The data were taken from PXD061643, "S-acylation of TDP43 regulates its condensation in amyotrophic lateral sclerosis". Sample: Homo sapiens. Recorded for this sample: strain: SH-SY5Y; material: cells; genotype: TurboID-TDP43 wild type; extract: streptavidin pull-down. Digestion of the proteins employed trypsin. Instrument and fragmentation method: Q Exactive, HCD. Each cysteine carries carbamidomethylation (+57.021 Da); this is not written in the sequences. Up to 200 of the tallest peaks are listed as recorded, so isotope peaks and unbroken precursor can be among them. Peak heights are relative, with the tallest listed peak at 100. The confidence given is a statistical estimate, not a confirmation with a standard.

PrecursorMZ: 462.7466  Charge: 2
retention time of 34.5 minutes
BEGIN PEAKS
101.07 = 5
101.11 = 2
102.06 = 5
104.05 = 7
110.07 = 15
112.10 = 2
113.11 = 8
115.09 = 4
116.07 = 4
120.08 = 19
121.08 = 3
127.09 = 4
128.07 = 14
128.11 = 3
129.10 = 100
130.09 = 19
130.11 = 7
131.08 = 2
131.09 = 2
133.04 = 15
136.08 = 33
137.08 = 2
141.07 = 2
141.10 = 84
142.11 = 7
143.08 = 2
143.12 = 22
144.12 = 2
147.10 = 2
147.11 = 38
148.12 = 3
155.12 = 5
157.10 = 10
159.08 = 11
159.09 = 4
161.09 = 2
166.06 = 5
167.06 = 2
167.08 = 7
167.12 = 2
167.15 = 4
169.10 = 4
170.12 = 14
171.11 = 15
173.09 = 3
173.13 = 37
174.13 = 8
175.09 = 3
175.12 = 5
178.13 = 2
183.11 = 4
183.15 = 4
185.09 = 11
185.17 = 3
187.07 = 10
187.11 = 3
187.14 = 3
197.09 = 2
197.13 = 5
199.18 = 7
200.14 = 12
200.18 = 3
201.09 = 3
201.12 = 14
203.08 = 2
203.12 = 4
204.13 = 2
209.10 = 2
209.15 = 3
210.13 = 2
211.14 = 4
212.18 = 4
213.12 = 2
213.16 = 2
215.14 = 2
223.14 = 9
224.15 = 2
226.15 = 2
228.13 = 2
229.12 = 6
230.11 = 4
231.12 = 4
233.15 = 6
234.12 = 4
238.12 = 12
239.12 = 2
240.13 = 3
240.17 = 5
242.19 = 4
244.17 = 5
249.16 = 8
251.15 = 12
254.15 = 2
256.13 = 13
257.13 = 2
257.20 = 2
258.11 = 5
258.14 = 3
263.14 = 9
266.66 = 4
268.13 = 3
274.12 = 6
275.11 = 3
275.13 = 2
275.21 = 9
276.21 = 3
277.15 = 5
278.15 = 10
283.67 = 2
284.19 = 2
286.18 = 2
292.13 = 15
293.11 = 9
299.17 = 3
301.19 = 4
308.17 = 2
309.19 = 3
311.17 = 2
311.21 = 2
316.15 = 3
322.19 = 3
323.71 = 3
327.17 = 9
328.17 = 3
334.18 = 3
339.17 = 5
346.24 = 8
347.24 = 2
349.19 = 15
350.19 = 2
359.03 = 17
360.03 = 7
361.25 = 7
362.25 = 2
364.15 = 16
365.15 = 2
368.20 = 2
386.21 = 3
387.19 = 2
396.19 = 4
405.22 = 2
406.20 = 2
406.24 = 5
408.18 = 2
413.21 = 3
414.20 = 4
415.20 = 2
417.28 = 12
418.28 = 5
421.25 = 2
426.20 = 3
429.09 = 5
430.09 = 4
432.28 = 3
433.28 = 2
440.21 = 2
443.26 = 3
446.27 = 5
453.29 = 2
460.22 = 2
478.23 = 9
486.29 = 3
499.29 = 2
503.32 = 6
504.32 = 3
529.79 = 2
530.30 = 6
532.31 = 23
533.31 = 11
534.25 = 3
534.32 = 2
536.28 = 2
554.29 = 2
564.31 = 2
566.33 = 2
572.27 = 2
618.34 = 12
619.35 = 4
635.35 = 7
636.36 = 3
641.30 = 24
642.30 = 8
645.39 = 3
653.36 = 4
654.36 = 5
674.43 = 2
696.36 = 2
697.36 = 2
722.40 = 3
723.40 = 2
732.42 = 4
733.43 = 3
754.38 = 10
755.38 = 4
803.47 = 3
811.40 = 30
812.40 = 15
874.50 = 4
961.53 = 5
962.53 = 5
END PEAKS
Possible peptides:
  LGIYEAMK: 0.99
Modifications: none | Elemental formula: C42H69N9O12S | Mass error: +0.0 ppm | Matched intensity: 31% | Bonds covered: 7 of 7 | Source protein: Desmoplakin (DSP, P15924) | Organism: Homo sapiens | Observed mass: 923.479 Da | Order not shown by the fragments: none
Ion assignments:
ion	m/z
y1-H2O	129.10
y1	147.11
immonium Y	136.08
y7	811.40
y5	641.30
a2	143.12
y1-NH3	130.09
YEA internal	364.15
b2	171.11
y3	349.19
y7 isotope	812.40
y2	278.15
y6	754.38
y4	478.23
y5 isotope	642.30
y1-H2O isotope	130.11
immonium M	104.05
immonium E	102.06
y6 isotope	755.38
y1 isotope	148.12
GIY internal	334.18
IYE internal	406.20
y3 isotope	350.19
immonium Y isotope	137.08
b3	284.19
immonium K	101.11
y1-NH3 isotope	131.09
YEA internal isotope	365.15
a2 isotope	144.12
y4-H2O	460.22